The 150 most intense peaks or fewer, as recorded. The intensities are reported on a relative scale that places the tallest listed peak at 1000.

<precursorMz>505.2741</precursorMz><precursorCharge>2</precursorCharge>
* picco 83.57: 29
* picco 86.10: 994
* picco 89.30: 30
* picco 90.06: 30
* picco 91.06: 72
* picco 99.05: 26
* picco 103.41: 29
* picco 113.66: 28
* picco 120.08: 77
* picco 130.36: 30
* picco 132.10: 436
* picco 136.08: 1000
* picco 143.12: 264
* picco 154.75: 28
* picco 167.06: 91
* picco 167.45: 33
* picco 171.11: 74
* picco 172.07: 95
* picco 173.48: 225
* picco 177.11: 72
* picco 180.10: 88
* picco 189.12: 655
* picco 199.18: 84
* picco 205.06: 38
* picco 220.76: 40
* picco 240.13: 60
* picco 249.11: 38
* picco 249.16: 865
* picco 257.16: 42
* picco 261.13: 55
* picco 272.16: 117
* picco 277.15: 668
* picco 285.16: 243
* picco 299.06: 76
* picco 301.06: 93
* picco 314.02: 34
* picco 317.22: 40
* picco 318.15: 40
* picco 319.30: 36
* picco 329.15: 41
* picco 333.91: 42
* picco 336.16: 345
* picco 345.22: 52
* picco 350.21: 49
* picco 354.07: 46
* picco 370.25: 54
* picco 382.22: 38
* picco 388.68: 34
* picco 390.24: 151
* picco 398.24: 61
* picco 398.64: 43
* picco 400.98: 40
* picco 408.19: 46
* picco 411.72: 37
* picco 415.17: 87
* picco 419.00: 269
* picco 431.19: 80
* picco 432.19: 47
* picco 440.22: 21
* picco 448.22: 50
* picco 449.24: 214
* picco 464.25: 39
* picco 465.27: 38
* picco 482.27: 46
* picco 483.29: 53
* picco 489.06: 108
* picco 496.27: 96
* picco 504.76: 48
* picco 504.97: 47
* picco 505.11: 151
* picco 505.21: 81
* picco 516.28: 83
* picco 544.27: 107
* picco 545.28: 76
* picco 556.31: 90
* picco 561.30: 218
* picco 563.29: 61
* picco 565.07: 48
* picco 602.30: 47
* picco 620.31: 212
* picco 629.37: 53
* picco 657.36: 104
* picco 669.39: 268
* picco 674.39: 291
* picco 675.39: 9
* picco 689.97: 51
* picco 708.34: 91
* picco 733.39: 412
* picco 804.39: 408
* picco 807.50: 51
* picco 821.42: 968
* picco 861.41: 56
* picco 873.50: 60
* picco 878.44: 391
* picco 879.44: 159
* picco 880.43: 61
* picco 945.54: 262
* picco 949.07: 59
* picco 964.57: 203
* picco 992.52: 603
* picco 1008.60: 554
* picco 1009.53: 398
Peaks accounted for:
y1 +L	132.10
y2 +G	189.12
y3 +M(ox)	336.16
y4 +L	449.24
y5 +N	563.29
y6 +G	620.31
y7 +I	733.39
b2 +YL	277.15
b3 +I	390.24
b5 +GN	561.30
b6 +L	674.39
b7 +M(ox)	821.42
b8 +G	878.44
y2-H2O	171.11
y3-CH4SO	272.16
y3-H2O	318.15
y6-CH4SO	556.31
y7-CH4SO	669.39
b5-NH3	544.27
b6-NH3	657.36
b7-NH3	804.39
b8-NH3	861.41
a2	249.16
p-H2O²⁺	496.27
p	1009.53
GN internal	172.07
M(ox)G internal	205.06
LM(ox) internal	261.13
IGN internal	285.16
LIGN internal	398.24
GNLM(ox) internal	432.19
imm. L/I	86.10
imm. Y	136.08
b5-NH3 isotope	545.28
b6 isotope	675.39
Best match: YLIGNLM(ox)GL (confidence 0.99)
Modifications: oxidation on M7 | Calculated mass: 1008.5314 Da | Precursor error: +2.2 ppm | Backbone bonds with an ion: 7 of 8 | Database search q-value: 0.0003 | From protein: ER membrane protein complex subunit 4 (EMC4, Q5J8M3) | Species: Homo sapiens | Observed mass: 1008.534 Da | Order not shown by the fragments: Y1-L2

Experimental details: Species: Homo sapiens. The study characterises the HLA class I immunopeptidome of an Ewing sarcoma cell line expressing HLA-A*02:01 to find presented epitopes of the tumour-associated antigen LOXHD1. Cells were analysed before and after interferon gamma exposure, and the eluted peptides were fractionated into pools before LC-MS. Experimental condition: run type: fraction series; strain: SK-N-MC expressing HLA-A*02:01; material: cells; health: Ewing sarcoma; treatment: untreated; extract: HLA class I peptides (bb7.2 immunoprecipitation); fraction: 6. Prep note: protease digestion skipped. The instrument was Orbitrap Fusion.